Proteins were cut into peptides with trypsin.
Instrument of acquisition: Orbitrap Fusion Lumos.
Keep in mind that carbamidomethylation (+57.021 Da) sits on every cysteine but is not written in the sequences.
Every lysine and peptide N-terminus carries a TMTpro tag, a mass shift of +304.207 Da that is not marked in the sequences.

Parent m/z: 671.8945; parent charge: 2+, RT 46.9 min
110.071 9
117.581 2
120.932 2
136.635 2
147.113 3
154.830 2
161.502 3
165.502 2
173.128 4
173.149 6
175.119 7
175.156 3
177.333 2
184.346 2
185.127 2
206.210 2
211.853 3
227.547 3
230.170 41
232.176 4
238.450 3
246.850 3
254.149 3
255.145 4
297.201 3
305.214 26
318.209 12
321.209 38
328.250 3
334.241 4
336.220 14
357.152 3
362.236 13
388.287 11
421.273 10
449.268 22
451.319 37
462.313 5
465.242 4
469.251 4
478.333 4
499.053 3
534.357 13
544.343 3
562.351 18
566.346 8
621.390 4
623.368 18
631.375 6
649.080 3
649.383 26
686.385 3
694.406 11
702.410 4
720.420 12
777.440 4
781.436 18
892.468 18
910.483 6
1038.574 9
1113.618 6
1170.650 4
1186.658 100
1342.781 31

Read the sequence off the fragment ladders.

The neutral mass calculated from the precursor m/z 671.8945 and charge 2+ is 1341.774 Da.

y ladder, starting at 19.018 for water plus a proton, read from the C-terminus:
y1 451.319: +432.301 = K(+304.21)
y2 566.346: +115.027 = D
y3 623.368: +57.022 = G
y4 694.406: +71.038 = A
y5 781.436: +87.030 = S
Gap from the last y ion to MH+: 561.35 = a gap consistent with R + T, after taking off the terminal +304.21

Reading the b ions from the N-terminus, with a proton (1.007) as the start:
b1 362.236: +361.229 = G with the terminal +304.21
b2 449.268: +87.032 = S
b3 562.351: +113.083 = L/I
b4 649.383: +87.032 = S
b5 720.420: +71.037 = A
b6 777.440: +57.020 = G
b7 892.468: +115.028 = D
From the end of the b ladder to the whole peptide (MH+, less water): 432.30 = K(+304.21)

The matched peptide reads GSLSAGDK and has a calculated mass of 1341.775 Da. These steps cannot tell L from I.

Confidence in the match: 99%
Ions assigned: 451.319 (y1 +K), 566.346 (y2 +D), 623.368 (y3 +G), 694.406 (y4 +A), 781.436 (y5 +S), 362.236 (b1 +G), 449.268 (b2 +S), 562.351 (b3 +L), 649.383 (b4 +S), 720.420 (b5 +A), 777.440 (b6 +G), 892.468 (b7 +D), 544.343 (b3-18), 631.375 (b4-18), 702.410 (b5-18), 334.241 (a1), 421.273 (a2), 534.357 (a3), 621.390 (a4), 1342.781 (prec), 305.214 (tag ion)